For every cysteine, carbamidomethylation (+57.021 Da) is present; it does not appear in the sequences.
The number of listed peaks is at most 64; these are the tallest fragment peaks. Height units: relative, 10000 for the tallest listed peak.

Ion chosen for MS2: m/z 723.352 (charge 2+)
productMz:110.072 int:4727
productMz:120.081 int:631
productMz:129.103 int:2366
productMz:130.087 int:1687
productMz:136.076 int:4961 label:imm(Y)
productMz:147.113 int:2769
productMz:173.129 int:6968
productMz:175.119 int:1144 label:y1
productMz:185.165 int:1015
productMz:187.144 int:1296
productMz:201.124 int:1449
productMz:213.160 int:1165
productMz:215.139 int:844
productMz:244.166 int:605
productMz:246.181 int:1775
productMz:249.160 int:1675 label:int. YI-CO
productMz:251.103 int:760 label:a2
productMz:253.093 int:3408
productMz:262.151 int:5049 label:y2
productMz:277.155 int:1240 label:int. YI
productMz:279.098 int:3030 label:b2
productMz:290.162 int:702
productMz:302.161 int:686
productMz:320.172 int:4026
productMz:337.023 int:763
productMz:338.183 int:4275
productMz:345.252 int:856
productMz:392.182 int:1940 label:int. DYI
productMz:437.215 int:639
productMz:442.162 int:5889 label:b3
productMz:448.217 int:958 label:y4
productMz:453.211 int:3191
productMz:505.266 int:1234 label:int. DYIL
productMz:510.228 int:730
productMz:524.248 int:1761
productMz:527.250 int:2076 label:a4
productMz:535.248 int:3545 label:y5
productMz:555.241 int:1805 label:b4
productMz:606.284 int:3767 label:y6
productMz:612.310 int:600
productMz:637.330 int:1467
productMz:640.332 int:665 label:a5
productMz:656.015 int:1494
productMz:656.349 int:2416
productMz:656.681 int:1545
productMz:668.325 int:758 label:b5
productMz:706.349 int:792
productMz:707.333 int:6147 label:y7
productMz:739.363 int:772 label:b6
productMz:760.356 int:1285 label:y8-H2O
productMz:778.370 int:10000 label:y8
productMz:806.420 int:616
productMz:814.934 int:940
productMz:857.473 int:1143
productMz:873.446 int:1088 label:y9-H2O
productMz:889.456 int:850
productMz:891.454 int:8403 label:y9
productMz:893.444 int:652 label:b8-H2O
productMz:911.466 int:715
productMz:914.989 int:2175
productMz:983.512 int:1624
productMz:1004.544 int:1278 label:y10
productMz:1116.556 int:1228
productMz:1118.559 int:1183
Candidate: YDYILATASADSR (prob. 99%)
Molecular formula: C63H96N16O23
Calculated mass: 1444.6834 Da
Share of listed intensity explained: 51%
Backbone bonds with an ion: 10 of 12
Observed mass: 1444.689 Da
Stretches of unproven order: Y1-D2, A10-D11

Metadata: Origin (species): Homo sapiens. Protease used: trypsin. Which fragmentation method? HCD.